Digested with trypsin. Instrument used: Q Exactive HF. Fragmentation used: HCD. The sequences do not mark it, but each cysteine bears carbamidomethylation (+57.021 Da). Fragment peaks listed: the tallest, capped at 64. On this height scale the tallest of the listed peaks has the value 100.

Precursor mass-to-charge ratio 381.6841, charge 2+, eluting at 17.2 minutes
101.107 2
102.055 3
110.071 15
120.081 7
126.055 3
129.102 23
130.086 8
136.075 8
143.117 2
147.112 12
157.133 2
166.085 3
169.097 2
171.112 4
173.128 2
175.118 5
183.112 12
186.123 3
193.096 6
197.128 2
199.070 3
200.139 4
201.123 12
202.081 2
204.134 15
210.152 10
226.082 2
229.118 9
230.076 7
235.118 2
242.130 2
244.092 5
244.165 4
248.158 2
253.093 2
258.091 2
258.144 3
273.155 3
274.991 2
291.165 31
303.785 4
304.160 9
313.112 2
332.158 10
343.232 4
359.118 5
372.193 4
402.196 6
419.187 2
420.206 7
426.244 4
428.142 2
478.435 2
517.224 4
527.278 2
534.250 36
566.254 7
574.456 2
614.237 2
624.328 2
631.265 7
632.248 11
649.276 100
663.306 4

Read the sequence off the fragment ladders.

The precursor ion (m/z 381.6841, charge 2+) has a neutral mass of 761.354 Da.

With water plus a proton (19.018) as the starting point, the y ladder from the C-terminus reads:
y1 147.112: +128.094 = K
y2 204.134: +57.022 = G
y3 291.165: +87.031 = S
y4 420.206: +129.041 = E
y5 534.250: +114.044 = N
y6 649.276: +115.026 = D
How far from the last y ion to MH+? 113.08 = L/I

Sequence matched: IDNESGK (theoretical mass 761.356 Da). Caveat: nothing in these steps tells L from I.

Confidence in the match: 99%
Identified fragments: 649.276 is y6, 534.250 is y5, 291.165 is y3, 129.102 is y1-H2O, 204.134 is y2, 147.112 is y1, 201.123 is a2, 632.248 is y6-NH3, 229.118 is b2, 130.086 is y1-NH3, 631.265 is y6-H2O, 420.206 is y4, 230.076 is int. DN, 402.196 is y4-H2O, 244.092 is int. NE, 359.118 is int. DNE, 517.224 is y5-NH3, 273.155 is y3-H2O, 102.055 is Imm-E, 186.123 is y2-H2O, 226.082 is int. NE-H2O, 202.081 is int. DN-CO, 101.107 is Imm-K